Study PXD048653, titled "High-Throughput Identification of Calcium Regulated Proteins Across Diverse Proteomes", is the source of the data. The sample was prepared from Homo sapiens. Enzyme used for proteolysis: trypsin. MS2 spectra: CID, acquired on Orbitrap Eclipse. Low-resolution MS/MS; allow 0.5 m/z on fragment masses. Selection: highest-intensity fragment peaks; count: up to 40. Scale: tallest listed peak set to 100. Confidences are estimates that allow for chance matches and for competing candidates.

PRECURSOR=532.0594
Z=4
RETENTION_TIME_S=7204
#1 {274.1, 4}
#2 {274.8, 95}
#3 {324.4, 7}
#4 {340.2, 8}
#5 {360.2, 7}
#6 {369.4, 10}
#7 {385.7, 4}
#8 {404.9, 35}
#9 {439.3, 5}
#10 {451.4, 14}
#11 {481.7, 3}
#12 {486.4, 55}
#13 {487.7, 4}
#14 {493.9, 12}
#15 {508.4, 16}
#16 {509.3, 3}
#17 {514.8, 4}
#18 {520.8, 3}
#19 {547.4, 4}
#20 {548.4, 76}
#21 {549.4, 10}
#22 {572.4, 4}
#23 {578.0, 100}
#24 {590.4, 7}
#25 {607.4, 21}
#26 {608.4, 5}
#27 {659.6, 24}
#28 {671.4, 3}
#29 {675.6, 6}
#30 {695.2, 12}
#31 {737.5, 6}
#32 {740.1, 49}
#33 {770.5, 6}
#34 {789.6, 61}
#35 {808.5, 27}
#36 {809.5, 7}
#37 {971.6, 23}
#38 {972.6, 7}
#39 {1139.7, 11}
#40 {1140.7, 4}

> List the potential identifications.
(+304.21)-PSTFAYPAPLEVPK(+304.21)
Conf.: 0.99

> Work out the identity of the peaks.
274.8,y2(2+)
324.4,y3(2+)
369.4,b4(2+)
404.9,b5(2+)
451.4,y1
486.4,b6(2+)
493.9,y6(2+)
548.4,y2
549.4,y2+i
572.4,b3-18
578.0,y8(2+)
590.4,b3
659.6,y9(2+)
675.6,b10(2+)
695.2,y10(2+)
737.5,b4
740.1,b11(2+)
789.6,b12(2+)
808.5,b5
809.5,b5+i
971.6,b6
972.6,b6+i
1139.7,b8
1140.7,b8+i

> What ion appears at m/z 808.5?
The peak at m/z 808.5 comes from b5, that is, the first 5 residues (PSTFA), charge 1+.

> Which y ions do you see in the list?
y1, y2, y3, y6, y8, y9 and y10.